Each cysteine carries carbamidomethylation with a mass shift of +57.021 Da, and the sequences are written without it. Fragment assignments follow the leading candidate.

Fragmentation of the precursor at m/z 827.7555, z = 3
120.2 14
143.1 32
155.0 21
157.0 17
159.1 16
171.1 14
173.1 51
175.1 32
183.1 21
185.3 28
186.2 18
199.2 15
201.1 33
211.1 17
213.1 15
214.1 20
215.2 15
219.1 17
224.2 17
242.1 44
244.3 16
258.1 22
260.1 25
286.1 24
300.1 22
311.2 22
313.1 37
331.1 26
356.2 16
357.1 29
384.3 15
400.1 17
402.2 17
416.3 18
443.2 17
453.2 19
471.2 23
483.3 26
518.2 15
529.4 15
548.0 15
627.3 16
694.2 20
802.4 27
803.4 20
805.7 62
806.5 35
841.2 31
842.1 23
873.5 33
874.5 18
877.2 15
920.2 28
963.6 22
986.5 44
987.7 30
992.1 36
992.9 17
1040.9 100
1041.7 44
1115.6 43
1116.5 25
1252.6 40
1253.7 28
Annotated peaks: 1040.9 (y19(2+)) | 805.7 (y13(2+)) | 986.5 (y8) | 1115.6 (y9) | 1252.6 (y10) | 992.1 (y18(2+)) | 873.5 (y7) | 143.1 (b2) | 175.1 (y1) | 841.2 (y14(2+)) | 987.7 (y8 iso1) | 920.2 (y16(2+)) | 1253.7 (y10 iso1) | 802.4 (y6) | 1116.5 (y9 iso1) | 286.1 (y2-NH3) | 471.2 (a6) | 963.6 (y17(2+)) | 258.1 (b3) | 694.2 (y19(3+)) | 416.3 (y3) | 874.5 (y7 iso1) | 157.0 (y1-H2O) | 402.2 (b5) | 159.1 (imm. W) | 529.4 (y4) | 120.2 (imm. F)
Possible peptides:
- AADGSPGSSAAPLFHEIASWLLQR | confident
Modifications: none | Calculated monoisotopic mass: 2480.2448 Da | Error: -0.1 ppm | Explained intensity: 50% | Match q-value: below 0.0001 | Protein match: Penicillin-binding protein PbpB (pbpB, A0R022) | Protein positions: 607-630 | Species: Mycolicibacterium smegmatis | Measured neutral mass: 2480.245 Da | Order taken from the database: G4-S5, S9-A10, P12-F14, S19-W20, L22-Q23

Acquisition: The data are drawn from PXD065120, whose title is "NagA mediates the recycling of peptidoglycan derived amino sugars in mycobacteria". Source organism: Mycolicibacterium smegmatis. The sample: material: whole cells; medium: Middlebrook 7H9; time: mid-exponential phase (OD600 0.8); genotype: nagA deletion mutant. Digestion enzyme: trypsin. Mass spectrometer: Orbitrap Fusion. Expect fragment mass errors of up to 0.5 m/z.